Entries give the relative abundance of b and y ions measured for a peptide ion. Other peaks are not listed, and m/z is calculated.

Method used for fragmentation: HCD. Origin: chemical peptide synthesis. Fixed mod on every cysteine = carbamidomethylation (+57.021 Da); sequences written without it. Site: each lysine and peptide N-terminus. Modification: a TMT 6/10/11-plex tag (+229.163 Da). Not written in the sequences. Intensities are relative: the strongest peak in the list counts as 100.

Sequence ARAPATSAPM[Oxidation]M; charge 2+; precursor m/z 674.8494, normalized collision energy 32
150.058=2 y1
297.094=15 y2
301.207=1 b1
348.721=1 b5(2+)
394.146=71 y3
399.245=3 b6(2+)
442.761=17 b7(2+)
457.308=5 b2
465.184=4 y4
478.280=51 b8(2+)
526.806=31 b9(2+)
528.346=4 b3
600.324=33 b10(2+)
696.435=3 b5
797.483=6 b6
884.515=20 b7
955.552=100 b8

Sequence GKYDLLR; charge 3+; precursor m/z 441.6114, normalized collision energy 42
175.119=69 y1
287.192=4 b1
288.203=5 y2
322.728=6 b2(2+)
401.287=38 y3
404.260=6 b3(2+)
461.774=100 b4(2+)
516.314=4 y4
518.316=6 b5(2+)
518.821=5 y6(2+)
679.377=3 y5
922.540=1 b4

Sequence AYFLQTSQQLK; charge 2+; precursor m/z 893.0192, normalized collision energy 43
301.207=100 b1
376.276=54 y1
464.271=91 b2
489.360=25 y2
611.339=72 b3
617.418=11 y3
724.423=29 b4
745.477=5 y4
832.509=9 y5
852.482=21 b5
933.557=8 y6
953.529=6 b6
1040.561=3 b7
1061.615=4 y7
1168.620=3 b8
1174.699=2 y8
1296.679=2 b9

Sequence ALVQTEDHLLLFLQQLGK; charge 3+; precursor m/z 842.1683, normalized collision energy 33
376.276=22 y1
414.291=6 b2
433.297=36 y2
546.381=32 y3
562.301=80 b8(2+)
618.843=76 b9(2+)
674.440=26 y4
675.385=100 b10(2+)
731.927=70 b11(2+)
802.498=32 y5
805.461=35 b12(2+)
862.003=10 b13(2+)
915.582=24 y6
926.033=7 b14(2+)
986.536=19 b7
990.062=7 b15(2+)
1062.651=19 y7
1175.735=11 y8
1288.819=7 y9

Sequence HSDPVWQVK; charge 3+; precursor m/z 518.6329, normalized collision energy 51
184.118=12 b1(2+)
227.634=6 b2(2+)
285.148=36 b3(2+)
333.674=1 b4(2+)
367.229=34 b1
376.276=50 y1
454.261=16 b2
475.344=30 y2
569.288=100 b3
603.403=9 y3
666.341=8 b4
765.409=4 b5
789.482=2 y4

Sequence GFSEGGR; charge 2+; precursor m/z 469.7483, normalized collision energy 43
175.119=100 y1
232.140=8 y2
287.192=44 b1
289.162=95 y3
418.204=10 y4
434.260=53 b2
505.237=15 y5
521.292=61 b3
650.335=37 b4
652.305=11 y6
707.356=28 b5

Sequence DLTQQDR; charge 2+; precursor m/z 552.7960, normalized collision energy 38
175.119=100 y1
345.197=34 b1
418.204=4 y3
458.281=21 b2
559.329=31 b3
647.311=11 y5
687.387=23 b4
760.395=37 y6
815.446=10 b5
930.473=55 b6

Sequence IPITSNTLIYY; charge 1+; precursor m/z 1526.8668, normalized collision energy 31
343.254=76 b1
440.307=6 b2
553.391=24 b3
654.439=18 b4
741.471=12 b5
855.514=27 b6
956.561=65 b7
1069.646=100 b8
1182.729=76 b9
1184.620=7 y10
1345.793=24 b10